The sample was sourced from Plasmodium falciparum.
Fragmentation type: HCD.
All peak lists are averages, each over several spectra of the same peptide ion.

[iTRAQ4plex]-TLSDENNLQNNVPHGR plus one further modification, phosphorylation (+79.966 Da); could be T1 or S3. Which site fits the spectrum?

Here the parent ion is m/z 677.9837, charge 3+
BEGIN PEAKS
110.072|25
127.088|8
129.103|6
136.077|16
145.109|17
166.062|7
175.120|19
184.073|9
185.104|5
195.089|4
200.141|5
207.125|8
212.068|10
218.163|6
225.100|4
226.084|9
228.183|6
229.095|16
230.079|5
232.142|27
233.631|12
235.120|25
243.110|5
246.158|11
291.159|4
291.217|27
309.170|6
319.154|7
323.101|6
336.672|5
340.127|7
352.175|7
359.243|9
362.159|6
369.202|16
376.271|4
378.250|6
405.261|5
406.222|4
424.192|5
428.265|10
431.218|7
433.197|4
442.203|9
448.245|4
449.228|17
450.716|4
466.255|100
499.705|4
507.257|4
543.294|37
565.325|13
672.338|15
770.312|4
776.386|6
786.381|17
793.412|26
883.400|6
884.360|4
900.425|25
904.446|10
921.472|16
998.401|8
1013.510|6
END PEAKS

There is a fit between b1 at 246.158 and b2 at 359.243 and S3, and none between b1 at 246.158 and b2 at 359.243 and T1. The site is S3, and the peptide is written [iTRAQ4plex]-TLS[Phospho]DENNLQNNVPHGR.

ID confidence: 98%
Identified fragments:
466.255 y4
543.294 b4-H3PO4
232.142 y2
793.412 y7
235.120 PH internal
900.425 b7-H3PO4
110.072 immonium H
175.120 y1
145.109 whole tag
449.228 y4-NH3
786.381 b6-H3PO4
921.472 y8
229.095 NN internal
369.202 y3
672.338 b5-H3PO4
565.325 y5
233.631 y4^2+
246.158 b1
904.446 y8-NH3
428.265 b3-H3PO4
359.243 b2
998.401 b7
207.125 PH-CO internal
352.175 y3-NH3
776.386 y7-NH3
1013.510 b8-H3PO4
218.163 a1
185.104 y3^2+
243.110 QN internal
195.089 HG internal
884.360 b6
448.245 y4-H2O
770.312 b5